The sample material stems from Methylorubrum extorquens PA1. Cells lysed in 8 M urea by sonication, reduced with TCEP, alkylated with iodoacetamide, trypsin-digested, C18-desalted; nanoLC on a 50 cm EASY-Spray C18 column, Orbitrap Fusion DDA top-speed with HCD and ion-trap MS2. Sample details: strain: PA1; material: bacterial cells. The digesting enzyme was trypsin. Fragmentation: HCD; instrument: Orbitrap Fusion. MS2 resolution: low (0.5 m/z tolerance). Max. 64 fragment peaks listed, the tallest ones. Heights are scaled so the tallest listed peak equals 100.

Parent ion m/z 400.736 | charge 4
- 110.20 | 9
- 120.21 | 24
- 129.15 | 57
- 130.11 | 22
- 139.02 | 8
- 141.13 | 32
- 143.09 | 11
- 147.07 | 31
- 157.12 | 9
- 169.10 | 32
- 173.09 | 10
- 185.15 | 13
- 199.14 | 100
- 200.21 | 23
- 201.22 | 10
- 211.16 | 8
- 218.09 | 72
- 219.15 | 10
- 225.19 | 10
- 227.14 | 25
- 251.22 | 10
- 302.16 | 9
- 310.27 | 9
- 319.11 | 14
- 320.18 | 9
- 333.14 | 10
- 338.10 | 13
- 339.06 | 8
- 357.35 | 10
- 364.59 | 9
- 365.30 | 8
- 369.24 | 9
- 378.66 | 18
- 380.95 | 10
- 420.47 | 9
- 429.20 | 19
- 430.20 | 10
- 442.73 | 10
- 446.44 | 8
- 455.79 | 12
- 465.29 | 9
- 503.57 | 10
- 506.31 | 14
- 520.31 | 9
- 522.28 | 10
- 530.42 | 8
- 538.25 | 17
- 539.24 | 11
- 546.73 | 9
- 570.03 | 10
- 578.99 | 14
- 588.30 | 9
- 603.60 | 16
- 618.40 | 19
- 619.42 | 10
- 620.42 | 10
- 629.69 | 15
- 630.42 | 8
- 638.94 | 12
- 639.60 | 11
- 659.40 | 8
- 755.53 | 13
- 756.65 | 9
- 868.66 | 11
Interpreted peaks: 147.07 = y1 +K, 218.09 = y2 +A, 333.14 = y3 +D, 446.44 = y4 +L, 618.40 = y6 +TA, 378.66 = y7 2+ +H, 546.73 = y10 2+ +SHL, 603.60 = y11 2+ +L, 638.94 = y12 2+ +A, 227.14 = b2 +LL, 129.15 = y1-H2O, 429.20 = y4-NH3, 199.14 = a2, 619.42 = y6 M+1
Shortlist:
#1 LLPALSHLHTALDAK: 0.99
PTMs: none; Share of listed intensity explained: 41%; Bond coverage: 10 of 14; From protein: Fumarate hydratase class II (fumC, A0AAX3W8Y6); Species: Methylorubrum extorquens; Measured neutral mass: 1598.915 Da